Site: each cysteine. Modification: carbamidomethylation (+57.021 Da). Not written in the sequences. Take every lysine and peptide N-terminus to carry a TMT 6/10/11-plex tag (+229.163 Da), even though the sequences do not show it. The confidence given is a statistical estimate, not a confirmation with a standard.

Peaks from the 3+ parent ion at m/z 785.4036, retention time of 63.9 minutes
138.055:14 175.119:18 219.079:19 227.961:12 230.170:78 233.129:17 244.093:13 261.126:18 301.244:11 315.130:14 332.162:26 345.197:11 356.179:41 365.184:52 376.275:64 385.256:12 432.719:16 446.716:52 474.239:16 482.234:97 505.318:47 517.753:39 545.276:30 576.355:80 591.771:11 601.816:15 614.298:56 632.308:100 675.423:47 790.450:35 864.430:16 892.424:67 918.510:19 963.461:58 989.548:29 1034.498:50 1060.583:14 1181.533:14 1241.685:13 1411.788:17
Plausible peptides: {"DEASPYAAM(+15.99)LAAQDVAEK": "99%"}
Precursor error: +0.5 ppm
Explained intensity: 68%
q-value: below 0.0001
Protein: Small ribosomal subunit protein uS11A (RpS14a, C0HKA0)
Position in protein: 67-84
Order taken from the database: P5-Y6
Peaks accounted for:
ion	m/z
int AM(+15.99)	219.079
intact tag	230.170
int QD	244.093
int M(+15.99)L	261.126
int AQD	315.130
int PYA	332.162
b_1	345.197
y_1	376.275
b_2	474.239
y_2	505.318
b_3	545.276
y_3	576.355
b_4-H2O	614.298
b_4	632.308
y_4	675.423
y_5	790.450
a_6	864.430
b_6	892.424
y_6	918.510
b_7	963.461
y_7	989.548
b_8	1034.498
y_8	1060.583
b_9	1181.533

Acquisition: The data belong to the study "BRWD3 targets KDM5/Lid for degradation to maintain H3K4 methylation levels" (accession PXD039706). Derived from Drosophila melanogaster. Conditions of this sample: material: embryos; time: 18-24 h after egg laying; extract: anti-HA immunoprecipitation; mixed conditions: BRWD3-HA IP and Oregon-R control IP, 3 replicates each. The peptides result from digestion with trypsin. Instrument: Orbitrap Fusion (fragmentation by HCD).